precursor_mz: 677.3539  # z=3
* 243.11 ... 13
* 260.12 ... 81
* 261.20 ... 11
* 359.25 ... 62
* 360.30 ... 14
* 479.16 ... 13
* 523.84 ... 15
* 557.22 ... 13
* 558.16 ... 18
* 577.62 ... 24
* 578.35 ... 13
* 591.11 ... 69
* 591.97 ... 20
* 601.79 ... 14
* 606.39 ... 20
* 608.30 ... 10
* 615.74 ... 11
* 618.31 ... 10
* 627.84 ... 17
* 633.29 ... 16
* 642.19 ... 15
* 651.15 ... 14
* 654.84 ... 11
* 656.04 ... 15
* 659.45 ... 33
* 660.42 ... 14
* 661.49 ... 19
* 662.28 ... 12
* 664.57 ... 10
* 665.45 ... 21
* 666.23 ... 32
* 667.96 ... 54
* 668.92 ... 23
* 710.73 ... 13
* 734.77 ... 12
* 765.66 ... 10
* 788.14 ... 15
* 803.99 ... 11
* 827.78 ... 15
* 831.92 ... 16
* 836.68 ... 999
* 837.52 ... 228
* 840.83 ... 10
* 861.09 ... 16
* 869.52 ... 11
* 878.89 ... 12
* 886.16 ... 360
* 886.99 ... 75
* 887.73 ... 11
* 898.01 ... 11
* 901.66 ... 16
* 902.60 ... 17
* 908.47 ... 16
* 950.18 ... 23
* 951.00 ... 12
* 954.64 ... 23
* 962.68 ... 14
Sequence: MQVPYSLVGVEGVRPENR
Confidence: 90%
Formula: C88H144N26O27S
Theoretical neutral mass: 2029.0415 Da
Backbone bonds with an ion: 4 of 17
Order taken from the database: P4-L7, V8-R18
Peak labels:
* 243.11 ... 13 (unknown)
* 260.12 ... 81 (b2)
* 261.20 ... 11 (unknown)
* 359.25 ... 62 (b3)
* 360.30 ... 14 (b3 M+1)
* 479.16 ... 13 (unknown)
* 523.84 ... 15 (unknown)
* 557.22 ... 13 (unknown)
* 558.16 ... 18 (unknown)
* 577.62 ... 24 (unknown)
* 578.35 ... 13 (unknown)
* 591.11 ... 69 (unknown)
* 591.97 ... 20 (unknown)
* 601.79 ... 14 (unknown)
* 606.39 ... 20 (y11²⁺)
* 608.30 ... 10 (unknown)
* 615.74 ... 11 (unknown)
* 618.31 ... 10 (unknown)
* 627.84 ... 17 (unknown)
* 633.29 ... 16 (unknown)
* 642.19 ... 15 (unknown)
* 651.15 ... 14 (unknown)
* 654.84 ... 11 (unknown)
* 656.04 ... 15 (unknown)
* 659.45 ... 33 (unknown)
* 660.42 ... 14 (unknown)
* 661.49 ... 19 (unknown)
* 662.28 ... 12 (unknown)
* 664.57 ... 10 (unknown)
* 665.45 ... 21 (unknown)
* 666.23 ... 32 (unknown)
* 667.96 ... 54 (unknown)
* 668.92 ... 23 (unknown)
* 710.73 ... 13 (unknown)
* 734.77 ... 12 (unknown)
* 765.66 ... 10 (unknown)
* 788.14 ... 15 (unknown)
* 803.99 ... 11 (unknown)
* 827.78 ... 15 (unknown)
* 831.92 ... 16 (unknown)
* 836.68 ... 999 (y15²⁺)
* 837.52 ... 228 (unknown)
* 840.83 ... 10 (unknown)
* 861.09 ... 16 (unknown)
* 869.52 ... 11 (unknown)
* 878.89 ... 12 (unknown)
* 886.16 ... 360 (y16²⁺)
* 886.99 ... 75 (unknown)
* 887.73 ... 11 (unknown)
* 898.01 ... 11 (unknown)
* 901.66 ... 16 (unknown)
* 902.60 ... 17 (unknown)
* 908.47 ... 16 (unknown)
* 950.18 ... 23 (y17²⁺)
* 951.00 ... 12 (unknown)
* 954.64 ... 23 (unknown)
* 962.68 ... 14 (unknown)

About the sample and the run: Organism: Magallana gigas. Digest: trypsin. Fragments were measured at unit resolution, so match them within 0.5 m/z.